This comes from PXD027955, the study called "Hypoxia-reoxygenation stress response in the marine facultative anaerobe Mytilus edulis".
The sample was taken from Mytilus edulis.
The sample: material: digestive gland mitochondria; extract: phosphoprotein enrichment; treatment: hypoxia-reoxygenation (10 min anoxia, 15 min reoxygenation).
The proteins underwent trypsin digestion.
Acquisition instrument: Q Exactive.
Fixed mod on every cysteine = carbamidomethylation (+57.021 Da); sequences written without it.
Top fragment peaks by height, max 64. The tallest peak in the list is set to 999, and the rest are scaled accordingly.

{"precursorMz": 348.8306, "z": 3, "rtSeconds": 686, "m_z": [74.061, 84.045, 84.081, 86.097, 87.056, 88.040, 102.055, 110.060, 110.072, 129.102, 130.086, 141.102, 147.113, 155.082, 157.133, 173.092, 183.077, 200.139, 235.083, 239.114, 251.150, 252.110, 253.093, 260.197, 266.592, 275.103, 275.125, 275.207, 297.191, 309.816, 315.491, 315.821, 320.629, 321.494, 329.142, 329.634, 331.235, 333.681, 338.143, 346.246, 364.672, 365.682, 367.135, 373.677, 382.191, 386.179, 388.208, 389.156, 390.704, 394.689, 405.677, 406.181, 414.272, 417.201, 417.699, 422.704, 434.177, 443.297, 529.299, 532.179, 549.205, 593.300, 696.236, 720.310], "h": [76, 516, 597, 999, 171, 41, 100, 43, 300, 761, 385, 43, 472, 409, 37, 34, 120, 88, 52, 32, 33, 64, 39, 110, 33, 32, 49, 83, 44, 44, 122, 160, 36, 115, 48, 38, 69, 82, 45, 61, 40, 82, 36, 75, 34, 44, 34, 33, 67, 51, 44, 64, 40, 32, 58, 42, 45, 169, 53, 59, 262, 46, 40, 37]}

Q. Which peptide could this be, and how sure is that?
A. EANHDM[Oxidation]ALK, near certain

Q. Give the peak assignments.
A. 74.061 (y1++); 84.045 (immonium E-H2O); 84.081 (immonium K-NH3); 86.097 (immonium L/I); 87.056 (immonium N); 88.040 (immonium D); 102.055 (a1); 110.072 (immonium H); 129.102 (y1-H2O); 130.086 (y1-NH3); 147.113 (y1); 173.092 (a2); 183.077 (b2-H2O); 260.197 (y2); 275.103 (b5-H2O++); 331.235 (y3); 333.681 (y6-CH4SO++); 365.682 (y6++); 367.135 (internal-NHD); 390.704 (y7-CH4SO++); 414.272 (y4-CH4SO); 422.704 (y7++); 434.177 (b4-H2O); 529.299 (y5-CH4SO); 549.205 (b5-H2O); 593.300 (y5); 696.236 (b6-H2O)